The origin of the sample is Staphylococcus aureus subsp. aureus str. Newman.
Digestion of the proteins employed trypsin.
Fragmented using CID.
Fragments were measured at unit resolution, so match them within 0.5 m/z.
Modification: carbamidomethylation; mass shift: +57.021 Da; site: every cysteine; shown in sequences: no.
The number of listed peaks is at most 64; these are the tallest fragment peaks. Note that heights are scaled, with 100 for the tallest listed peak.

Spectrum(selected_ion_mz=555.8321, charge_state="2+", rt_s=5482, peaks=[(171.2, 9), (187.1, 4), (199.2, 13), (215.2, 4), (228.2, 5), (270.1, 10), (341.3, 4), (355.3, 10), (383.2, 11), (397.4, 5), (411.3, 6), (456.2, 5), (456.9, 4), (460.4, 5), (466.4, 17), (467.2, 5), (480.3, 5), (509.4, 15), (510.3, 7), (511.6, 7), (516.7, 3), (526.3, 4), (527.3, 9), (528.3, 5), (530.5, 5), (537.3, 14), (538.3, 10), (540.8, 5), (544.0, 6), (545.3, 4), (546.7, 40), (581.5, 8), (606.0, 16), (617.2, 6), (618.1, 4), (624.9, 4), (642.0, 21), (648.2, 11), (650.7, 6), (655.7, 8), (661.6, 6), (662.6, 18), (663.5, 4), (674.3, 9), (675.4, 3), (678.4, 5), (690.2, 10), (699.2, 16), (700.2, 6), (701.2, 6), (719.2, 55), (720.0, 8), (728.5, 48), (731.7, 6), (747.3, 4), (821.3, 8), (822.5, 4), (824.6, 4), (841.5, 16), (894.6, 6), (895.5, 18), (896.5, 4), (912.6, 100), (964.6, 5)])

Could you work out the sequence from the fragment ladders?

The precursor at m/z 555.8321, charge 2+, has a neutral mass of 1109.650 Da.

From the C-terminus, the y series, with water plus one proton (19.018) as its origin:
y? 480.3: +461.3 = residues left unassigned
y? 581.5: +101.2 = T
y? 728.5: +147.0 = F
y? 841.5: +113.0 = L/I
y? 912.6: +71.1 = A
Subtracting the last y ion from MH+: 198.1 = a gap that could be P + T, or V + V

b series (read from the N-terminus; start 1.007, a proton):
b2 199.2: +198.2 = a gap that could be P + T, or V + V
b3 270.1: +70.9 = A
b4 383.2: +113.1 = L/I
b5 530.5: +147.3 = F
b? 964.6: +434.1 = residues left unassigned
The gap from the last b ion to the whole peptide (MH+, less water) is 128.0, which corresponds to K/Q

b 964.6 plus y 480.3 differs from the neutral mass plus two protons by 333.2 = a gap that could be F + W, or M(+15.99) + W

Sequence with mass gaps: [198.2]ALFT[333.2](K/Q). L is written for L/I.

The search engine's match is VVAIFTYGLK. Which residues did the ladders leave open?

Gap 198.2 -> VV (198.137)
Gap 333.2 -> YGL (333.169)
Its calculated mass is 1109.648 Da, and the precursor gives 1109.650.

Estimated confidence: very strong
Explained peaks: a2 (171.2); b2 (199.2); b3 (270.1); a4 (355.3); b4 (383.2); y8 2+ (456.9); y4 (480.3); b5 (530.5); precursor-H2O 2+ (546.7); y5 (581.5); y6 (728.5); y7-NH3 (824.6); y7 (841.5); y8-H2O (894.6); y8-NH3 (895.5); y8-NH3 13C (896.5); y8 (912.6); b9 (964.6)